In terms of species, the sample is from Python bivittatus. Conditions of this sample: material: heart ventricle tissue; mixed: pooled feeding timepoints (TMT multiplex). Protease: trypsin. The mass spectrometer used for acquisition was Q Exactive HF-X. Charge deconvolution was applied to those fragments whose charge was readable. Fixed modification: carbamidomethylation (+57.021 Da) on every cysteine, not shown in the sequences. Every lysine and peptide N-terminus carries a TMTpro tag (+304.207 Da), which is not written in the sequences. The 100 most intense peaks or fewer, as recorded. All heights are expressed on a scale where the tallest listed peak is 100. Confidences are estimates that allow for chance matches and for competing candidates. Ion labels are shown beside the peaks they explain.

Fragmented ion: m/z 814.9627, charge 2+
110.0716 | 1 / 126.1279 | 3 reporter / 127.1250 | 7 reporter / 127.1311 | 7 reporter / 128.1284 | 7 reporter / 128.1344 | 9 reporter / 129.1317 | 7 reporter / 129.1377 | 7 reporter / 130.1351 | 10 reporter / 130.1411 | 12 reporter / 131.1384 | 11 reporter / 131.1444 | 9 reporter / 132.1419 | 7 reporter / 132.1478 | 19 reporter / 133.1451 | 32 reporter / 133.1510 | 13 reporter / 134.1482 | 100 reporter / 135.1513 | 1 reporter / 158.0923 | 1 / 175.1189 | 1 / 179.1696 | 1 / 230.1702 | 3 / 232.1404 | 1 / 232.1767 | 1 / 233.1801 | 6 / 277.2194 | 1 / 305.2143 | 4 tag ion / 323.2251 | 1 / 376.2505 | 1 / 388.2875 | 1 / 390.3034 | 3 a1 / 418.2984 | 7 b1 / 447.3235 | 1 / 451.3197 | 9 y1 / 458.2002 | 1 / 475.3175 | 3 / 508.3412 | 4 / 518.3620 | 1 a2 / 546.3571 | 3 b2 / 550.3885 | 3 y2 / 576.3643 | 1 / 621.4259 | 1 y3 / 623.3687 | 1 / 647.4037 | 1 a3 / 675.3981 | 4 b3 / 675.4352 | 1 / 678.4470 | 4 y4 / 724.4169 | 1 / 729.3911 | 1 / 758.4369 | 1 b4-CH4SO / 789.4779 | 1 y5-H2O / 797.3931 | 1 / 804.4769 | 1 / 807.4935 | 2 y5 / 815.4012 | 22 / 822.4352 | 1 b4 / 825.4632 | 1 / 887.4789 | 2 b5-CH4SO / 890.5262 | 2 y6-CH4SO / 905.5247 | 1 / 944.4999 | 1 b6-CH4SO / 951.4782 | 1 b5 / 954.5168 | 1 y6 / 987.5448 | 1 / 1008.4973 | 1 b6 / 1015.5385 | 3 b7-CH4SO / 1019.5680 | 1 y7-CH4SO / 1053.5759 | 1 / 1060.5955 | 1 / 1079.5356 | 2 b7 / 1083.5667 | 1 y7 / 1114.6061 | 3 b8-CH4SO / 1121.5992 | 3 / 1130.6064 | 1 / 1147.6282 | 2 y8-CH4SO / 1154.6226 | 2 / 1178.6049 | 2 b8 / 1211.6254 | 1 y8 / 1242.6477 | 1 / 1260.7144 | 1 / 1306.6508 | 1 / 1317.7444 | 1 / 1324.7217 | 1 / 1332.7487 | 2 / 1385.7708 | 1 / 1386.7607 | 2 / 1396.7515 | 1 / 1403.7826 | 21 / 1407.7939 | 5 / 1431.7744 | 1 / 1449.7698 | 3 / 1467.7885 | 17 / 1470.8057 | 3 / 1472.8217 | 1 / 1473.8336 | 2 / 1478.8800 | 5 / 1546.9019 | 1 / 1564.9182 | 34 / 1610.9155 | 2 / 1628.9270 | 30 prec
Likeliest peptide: LQEM(+15.99)EGAVK
Posterior probability: 99%
Chemical formula: C58[13C]14H123N13[15N]4O22S; Calculated mass: 1627.9100 Da; Precursor error: +0.5 ppm; Intensity explained: 68%; Cleavages seen: 8 of 8; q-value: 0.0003; Protein's organism: Python bivittatus